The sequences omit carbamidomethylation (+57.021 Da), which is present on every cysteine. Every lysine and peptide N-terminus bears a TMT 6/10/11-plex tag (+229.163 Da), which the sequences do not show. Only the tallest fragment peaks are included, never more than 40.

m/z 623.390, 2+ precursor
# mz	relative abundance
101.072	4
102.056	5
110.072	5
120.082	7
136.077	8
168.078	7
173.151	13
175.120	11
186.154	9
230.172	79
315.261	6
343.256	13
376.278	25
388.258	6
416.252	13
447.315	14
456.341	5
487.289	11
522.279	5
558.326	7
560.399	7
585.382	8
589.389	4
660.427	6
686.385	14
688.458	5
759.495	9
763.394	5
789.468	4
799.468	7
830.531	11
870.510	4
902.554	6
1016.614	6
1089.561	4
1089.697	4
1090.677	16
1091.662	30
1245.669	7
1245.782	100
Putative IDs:
#1 WAAQIAK, confident, 99%
Theoretical neutral mass: 1244.7647 Da | Explained intensity: 62% | Bond coverage: 6 of 6 | Protein match: Glutamate 5-kinase (proB, Q0K6P7) | Protein's organism: Cupriavidus necator | Precursor neutral mass: 1244.765 Da | Order not shown by the fragments: none
Peak assignments:
imm(Q): 101.07
tag ion: 230.17
y1: 376.28
a1: 388.26
b1: 416.25
y2: 447.32
b2: 487.29
b3: 558.33
y3: 560.40
b4: 686.39
y4: 688.46
y5: 759.50
b5: 799.47
y6: 830.53
b6: 870.51
precursor: 1245.78

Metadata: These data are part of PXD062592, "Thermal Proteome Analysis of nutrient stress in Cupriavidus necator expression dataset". Taxonomy: Cupriavidus necator H16. Conditions of this sample: strain: H16; material: cells. Protein digestion was performed with trypsin. Data were collected on Q Exactive. The peak lists were processed by MaxQuant, which moves fragments of known charge to their 1+ m/z.